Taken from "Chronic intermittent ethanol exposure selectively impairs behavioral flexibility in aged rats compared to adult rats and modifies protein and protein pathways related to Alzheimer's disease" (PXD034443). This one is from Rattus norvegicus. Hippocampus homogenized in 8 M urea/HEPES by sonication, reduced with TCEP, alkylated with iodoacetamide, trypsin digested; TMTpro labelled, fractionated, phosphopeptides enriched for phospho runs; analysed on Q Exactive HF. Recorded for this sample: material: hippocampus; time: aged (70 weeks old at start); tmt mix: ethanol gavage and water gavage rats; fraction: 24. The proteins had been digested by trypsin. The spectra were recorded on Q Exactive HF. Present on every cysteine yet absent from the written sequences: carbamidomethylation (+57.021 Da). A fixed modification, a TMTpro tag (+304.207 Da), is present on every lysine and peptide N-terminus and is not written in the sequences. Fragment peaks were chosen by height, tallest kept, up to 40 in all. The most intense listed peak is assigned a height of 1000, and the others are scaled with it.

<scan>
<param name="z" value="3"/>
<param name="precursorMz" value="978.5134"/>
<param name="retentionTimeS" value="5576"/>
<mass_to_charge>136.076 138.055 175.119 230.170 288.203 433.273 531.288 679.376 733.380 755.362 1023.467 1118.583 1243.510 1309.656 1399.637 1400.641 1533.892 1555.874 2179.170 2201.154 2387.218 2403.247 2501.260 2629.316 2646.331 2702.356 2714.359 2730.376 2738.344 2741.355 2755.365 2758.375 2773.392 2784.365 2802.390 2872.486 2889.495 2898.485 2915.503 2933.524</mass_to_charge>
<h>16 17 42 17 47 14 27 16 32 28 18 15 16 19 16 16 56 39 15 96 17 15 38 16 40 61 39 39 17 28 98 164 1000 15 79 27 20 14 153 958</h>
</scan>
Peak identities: 175.119 y1; 288.203 y2; 531.288 y4; 1533.892 y10; 2201.154 y16; 2387.218 y18; 2501.260 y19; 433.273 b1; 733.380 b4; 1400.641 b10; 2403.247 b16; 2646.331 b18; 2629.316 b18-NH3; 2933.524 prec
Top hit: QNADISAMQDTINKLENELR plus a sodium ion in place of a proton (+21.982 Da), site not determined
Est. probability: 0.40